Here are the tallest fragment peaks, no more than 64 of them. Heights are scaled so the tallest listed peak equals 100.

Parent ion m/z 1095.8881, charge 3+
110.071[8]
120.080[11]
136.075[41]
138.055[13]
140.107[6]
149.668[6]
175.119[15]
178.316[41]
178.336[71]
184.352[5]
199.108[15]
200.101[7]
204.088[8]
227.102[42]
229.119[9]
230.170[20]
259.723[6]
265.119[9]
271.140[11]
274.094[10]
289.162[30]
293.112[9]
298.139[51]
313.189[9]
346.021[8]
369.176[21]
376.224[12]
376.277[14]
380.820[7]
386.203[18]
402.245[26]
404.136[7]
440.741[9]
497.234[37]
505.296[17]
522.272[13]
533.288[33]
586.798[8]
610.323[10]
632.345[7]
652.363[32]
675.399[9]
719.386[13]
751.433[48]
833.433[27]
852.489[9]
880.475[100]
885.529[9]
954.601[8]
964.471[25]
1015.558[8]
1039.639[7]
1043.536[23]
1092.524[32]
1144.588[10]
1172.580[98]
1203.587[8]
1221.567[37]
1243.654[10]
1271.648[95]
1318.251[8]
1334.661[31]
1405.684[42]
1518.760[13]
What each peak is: 175.119 is y1 +R; 289.162 is y3 +GG; 402.245 is y4 +L; 533.288 is y5 +M; 719.386 is y7 +SV; 833.433 is y8 +N; 964.471 is y9 +M; 1092.524 is y10 +Q; 1221.567 is y11 +E; 1334.661 is y12 +L; 1405.684 is y13 +A; 1518.760 is y14 +L; 1203.587 is y22^2; 505.296 is b3 +[TMT6plex]-GFA; 652.363 is b4 +F; 751.433 is b5 +V; 880.475 is b6 +E; 1043.536 is b7 +Y; 1172.580 is b8 +E; 1271.648 is b9 +V; 1144.588 is a8; 1243.654 is a9; 199.108 is int(PE-CO); 200.101 is int(AQ); 227.102 is int(PE); 229.119 is int(VE); 265.119 is int(EY-CO); 271.140 is int(AAQ); 293.112 is int(EY); 298.139 is int(PEA); 369.176 is int(PEAA); 497.234 is int(PEAAQ); 120.080 is imm. F; 136.075 is imm. Y; 230.170 is whole tag
Possible peptides: {"[TMT6plex]-GFAFVEYEVPEAAQLALEQMNSVMLGGR": "99%"}
Modifications: a TMT 6/10/11-plex tag on the N-terminus
Chemical formula: C144[13C]4H230N35[15N]O44S2
Mass error: +0.4 ppm
Cleavages seen: 19 of 27
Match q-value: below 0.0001
From protein: Poly(U)-binding-splicing factor PUF60 (PUF60, Q9UHX1)
Taxon: Homo sapiens
Neutral mass: 3284.642 Da

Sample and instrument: Sample source (organism): Homo sapiens. Conditions of this sample: material: cultured cells. Protein cleavage by trypsin. Run on Orbitrap Fusion Lumos, fragmented with HCD.